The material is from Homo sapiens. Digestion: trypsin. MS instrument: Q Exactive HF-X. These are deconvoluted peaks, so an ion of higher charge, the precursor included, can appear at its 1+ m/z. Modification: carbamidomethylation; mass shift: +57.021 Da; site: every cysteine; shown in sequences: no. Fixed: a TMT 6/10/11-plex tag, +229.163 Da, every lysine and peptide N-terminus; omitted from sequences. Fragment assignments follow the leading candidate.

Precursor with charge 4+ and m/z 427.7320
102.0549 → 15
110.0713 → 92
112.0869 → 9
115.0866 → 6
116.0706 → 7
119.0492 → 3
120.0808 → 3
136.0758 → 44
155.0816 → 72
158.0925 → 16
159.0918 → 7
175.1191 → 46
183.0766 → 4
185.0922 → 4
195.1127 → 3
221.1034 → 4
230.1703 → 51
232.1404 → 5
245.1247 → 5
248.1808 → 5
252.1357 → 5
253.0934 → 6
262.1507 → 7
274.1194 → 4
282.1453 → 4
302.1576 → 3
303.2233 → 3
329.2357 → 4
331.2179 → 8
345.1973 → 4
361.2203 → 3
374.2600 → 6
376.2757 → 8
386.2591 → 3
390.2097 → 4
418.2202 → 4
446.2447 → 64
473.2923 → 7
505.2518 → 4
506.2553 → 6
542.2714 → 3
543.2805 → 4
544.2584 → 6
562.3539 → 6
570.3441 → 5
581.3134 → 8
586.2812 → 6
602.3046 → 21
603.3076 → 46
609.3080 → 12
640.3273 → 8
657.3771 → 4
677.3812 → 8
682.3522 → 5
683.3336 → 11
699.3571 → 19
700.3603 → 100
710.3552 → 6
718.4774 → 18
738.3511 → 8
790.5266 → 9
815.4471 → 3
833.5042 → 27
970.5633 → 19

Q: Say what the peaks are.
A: y1 (175.1191) | y2 (262.1507) | y3 (361.2203) | y4 (718.4774) | y5 (833.5042) | y6 (970.5633) | b1 (331.2179) | b2 (446.2447) | b3 (609.3080) | b4 (738.3511) | y1-NH3 (158.0925) | y2-NH3 (245.1247) | a1 (303.2233) | a3 (581.3134) | a4 (710.3552) | int. HD (253.0934) | int. DK (473.2923) | immonium E (102.0549) | immonium H (110.0713) | immonium R-NH3 (112.0869) | immonium Y (136.0758) | cleaved tag (230.1703)

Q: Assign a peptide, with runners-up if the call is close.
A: TDYEHDKVSR [99%]

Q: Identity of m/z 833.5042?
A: The signal at m/z 833.5042 corresponds to y5, namely the last 5 residues (DKVSR), charge 1+.

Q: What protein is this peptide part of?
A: Polyribonucleotide nucleotidyltransferase 1, mitochondrial (PNPT1, Q8TCS8), residues 300 to 309.

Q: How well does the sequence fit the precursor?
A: Error in ppm: -0.3 (calculated m/z 427.7321).

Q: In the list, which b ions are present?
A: b1, b2, b3 and b4.